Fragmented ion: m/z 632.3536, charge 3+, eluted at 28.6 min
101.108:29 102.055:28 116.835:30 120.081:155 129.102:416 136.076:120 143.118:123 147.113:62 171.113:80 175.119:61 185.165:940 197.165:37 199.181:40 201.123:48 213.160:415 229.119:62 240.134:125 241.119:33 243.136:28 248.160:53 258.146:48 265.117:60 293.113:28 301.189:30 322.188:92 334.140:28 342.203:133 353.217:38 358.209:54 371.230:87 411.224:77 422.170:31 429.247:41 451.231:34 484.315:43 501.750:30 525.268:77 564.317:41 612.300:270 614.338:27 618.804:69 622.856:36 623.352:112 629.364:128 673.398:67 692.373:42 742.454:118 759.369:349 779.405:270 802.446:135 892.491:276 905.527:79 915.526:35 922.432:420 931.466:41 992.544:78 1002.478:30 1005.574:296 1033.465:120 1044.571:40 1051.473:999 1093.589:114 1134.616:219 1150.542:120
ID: YKGFNKLEIEGSQILR, 0.90
Modified residues: none; Calculated monoisotopic mass: 1894.0312 Da; Share of listed intensity explained: 8%; Bond coverage: 5 of 15; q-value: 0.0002; Organism: Cellulophaga lytica; Precursor neutral mass: 1894.039 Da; Order taken from the database: Y1-L7, G11-L15
Fragment matches: 101.108 = K immonium | 102.055 = E immonium | 120.081 = F immonium | 136.076 = Y immonium | 175.119 = y1+ | 673.398 = y6+ | 802.446 = y7+ | 915.526 = y8+ | 1044.571 = y9+
Likely interfering peptide: KEILSQLEFR, 2+, precursor 631.86. Ions: 258.146 = b2+ | 322.188 = y2+ | 371.230 = b3+ | 451.231 = y3+ | 484.315 = b4+ | 564.317 = y4+ | 692.373 = y5+ | 779.405 = y6+ | 892.491 = y7+ | 1005.574 = y8+ | 1134.616 = y9+

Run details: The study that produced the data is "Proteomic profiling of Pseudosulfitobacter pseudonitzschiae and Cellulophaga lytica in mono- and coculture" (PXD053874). The study covers Cellulophaga lytica and Pseudosulfitobacter pseudonitzschiae. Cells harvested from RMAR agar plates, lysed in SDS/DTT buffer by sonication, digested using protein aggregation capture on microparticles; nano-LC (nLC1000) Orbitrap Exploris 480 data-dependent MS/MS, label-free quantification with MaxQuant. Conditions of this sample: material: cells from agar colonies; medium: RMAR agar (1.2% agar). Digest: trypsin. Recorded with HCD fragmentation (instrument: Orbitrap Exploris 480).